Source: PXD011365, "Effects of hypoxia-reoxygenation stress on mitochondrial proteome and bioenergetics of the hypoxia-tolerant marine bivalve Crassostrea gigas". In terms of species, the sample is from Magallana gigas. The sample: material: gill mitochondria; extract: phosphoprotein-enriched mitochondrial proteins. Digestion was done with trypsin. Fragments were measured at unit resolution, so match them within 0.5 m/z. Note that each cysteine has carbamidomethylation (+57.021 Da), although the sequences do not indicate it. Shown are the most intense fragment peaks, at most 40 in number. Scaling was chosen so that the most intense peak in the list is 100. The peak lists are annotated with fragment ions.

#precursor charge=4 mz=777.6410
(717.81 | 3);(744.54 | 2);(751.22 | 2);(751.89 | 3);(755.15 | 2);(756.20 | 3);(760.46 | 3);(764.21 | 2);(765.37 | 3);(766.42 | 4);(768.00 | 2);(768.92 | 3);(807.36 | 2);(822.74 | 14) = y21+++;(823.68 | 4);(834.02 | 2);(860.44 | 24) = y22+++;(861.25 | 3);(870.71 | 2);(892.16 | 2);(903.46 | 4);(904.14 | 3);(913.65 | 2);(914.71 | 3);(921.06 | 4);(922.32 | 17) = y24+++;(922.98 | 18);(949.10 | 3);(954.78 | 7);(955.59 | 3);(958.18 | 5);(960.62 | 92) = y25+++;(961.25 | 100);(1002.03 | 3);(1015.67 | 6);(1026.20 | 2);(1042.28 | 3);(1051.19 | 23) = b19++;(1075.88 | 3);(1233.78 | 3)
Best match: DIDGEITTLTSYLNTDYGKDKEYAILR
Assignment confidence: fairly confident, 90%
Not ruled out: none in contention
Modifications: none
Elemental formula: C137H215N33O49
Precursor mass error: +0.1 ppm
Observed mass: 3106.535 Da